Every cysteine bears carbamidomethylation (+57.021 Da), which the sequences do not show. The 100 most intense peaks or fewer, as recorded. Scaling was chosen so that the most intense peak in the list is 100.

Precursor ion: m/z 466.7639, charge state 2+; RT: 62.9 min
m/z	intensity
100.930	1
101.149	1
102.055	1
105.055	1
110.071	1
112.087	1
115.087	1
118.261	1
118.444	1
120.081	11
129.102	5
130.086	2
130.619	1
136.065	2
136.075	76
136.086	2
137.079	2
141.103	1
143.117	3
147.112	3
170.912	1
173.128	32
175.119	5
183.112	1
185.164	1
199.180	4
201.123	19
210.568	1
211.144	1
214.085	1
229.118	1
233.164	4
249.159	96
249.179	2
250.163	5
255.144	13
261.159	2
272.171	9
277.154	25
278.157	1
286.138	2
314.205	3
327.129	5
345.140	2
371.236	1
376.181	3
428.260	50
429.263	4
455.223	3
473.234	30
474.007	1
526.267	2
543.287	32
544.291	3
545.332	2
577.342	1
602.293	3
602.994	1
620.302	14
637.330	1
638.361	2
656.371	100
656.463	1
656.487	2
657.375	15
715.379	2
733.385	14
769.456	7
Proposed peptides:
- YILDGVPR (secure, 99%)
Modifications: none; Molecular formula: C43H69N11O12; Theoretical neutral mass: 931.5127 Da; Error: +0.6 ppm; Backbone bonds with an ion: 7 of 7; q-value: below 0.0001; From protein: 3-phosphoshikimate 1-carboxyvinyltransferase (AXG93_93s1370, A0A176WSA0); Species: Marchantia polymorpha; Precursor neutral mass: 931.513 Da; Residues whose order the peaks leave open: none
Marked peaks: y1 (175.119), y2 (272.171), y3 (371.236), y4 (428.260), y5 (543.287), y6 (656.371), y7 (769.456), b2 (277.154), y2-17 (255.144), y6-18 (638.361), a2 (249.159), int LD (229.118), int LDG (286.138), Imm-R-17 (112.087), Imm-Y (136.075), Imm-Y iso1 (137.079), a2 iso1 (250.163), b2 iso1 (278.157), y4 iso1 (429.263), y5 iso1 (544.291), y6 iso1 (657.375)
Likely also present: SLLFPGGDK (2+), giving y1 (147.112), b2 (201.123), b3 (314.205), y4 (376.181), y5 (473.234), y6 (620.302), y7 (733.385)

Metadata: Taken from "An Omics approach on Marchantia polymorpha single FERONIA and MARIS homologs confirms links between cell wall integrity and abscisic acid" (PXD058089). Taxonomy: Marchantia polymorpha. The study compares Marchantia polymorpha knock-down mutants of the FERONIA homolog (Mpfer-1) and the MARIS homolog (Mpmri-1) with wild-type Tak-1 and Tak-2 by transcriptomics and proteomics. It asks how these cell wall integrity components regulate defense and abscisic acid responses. Sample details: run type: fraction series; material: thallus with rhizoids; pooled conditions: Tak-1, Tak-2, Mpfer-1, Mpmri-1; extract: strong cation exchange fractionation; fraction: SCX fraction 8. The protein sample was treated with trypsin for digestion. MS2 spectra: HCD, acquired on Q Exactive Plus.